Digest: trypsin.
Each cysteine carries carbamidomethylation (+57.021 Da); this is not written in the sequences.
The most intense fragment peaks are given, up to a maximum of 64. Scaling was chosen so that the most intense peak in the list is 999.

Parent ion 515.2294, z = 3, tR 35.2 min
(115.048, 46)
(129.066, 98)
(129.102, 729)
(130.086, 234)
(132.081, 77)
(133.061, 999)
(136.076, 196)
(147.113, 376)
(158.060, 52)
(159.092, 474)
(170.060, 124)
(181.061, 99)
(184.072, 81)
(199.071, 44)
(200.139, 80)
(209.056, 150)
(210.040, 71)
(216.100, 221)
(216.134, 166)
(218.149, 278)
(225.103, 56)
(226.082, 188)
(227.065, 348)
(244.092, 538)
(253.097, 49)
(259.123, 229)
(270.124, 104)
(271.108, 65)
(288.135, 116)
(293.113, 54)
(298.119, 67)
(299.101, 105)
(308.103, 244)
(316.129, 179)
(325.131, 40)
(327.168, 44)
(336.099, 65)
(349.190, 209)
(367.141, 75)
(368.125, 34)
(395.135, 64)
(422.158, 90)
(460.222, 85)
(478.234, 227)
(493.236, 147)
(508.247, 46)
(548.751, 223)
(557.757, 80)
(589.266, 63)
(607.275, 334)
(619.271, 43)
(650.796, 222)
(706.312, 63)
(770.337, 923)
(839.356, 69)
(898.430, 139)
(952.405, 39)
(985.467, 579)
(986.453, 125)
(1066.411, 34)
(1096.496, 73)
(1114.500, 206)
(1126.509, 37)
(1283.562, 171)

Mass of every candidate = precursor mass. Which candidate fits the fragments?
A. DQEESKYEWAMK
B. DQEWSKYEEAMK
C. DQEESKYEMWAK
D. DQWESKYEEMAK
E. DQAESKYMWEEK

D, peptide DQWESKYEEMAK. Matched ions (b and y): 5 for A, 10 for B, 5 for C, 13 for D and 3 for E.

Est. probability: 0.99
Peak assignments: y1 (147.113), y2 (218.149), y3 (349.190), y4 (478.234), y5 (607.275), y6 (770.337), y7 (898.430), y8 (985.467), y8^2+ (493.236), y9 (1114.500), y9^2+ (557.757), y10^2+ (650.796), b2 (244.092), y1-18 (129.102), y1-17 (130.086), y2-18 (200.139), y4-18 (460.222), y5-18 (589.266), y9-18 (1096.496), y9-18^2+ (548.751), y10-17 (1283.562), y11-17^2+ (706.312), b2-18 (226.082), b2-17 (227.065), a2 (216.100), int. SK (216.134), int. WE-28 (288.135), int. YE (293.113), int. WE-18 (298.119), int. WE (316.129), int. YEE (422.158), immonium Y (136.076), immonium W (159.092)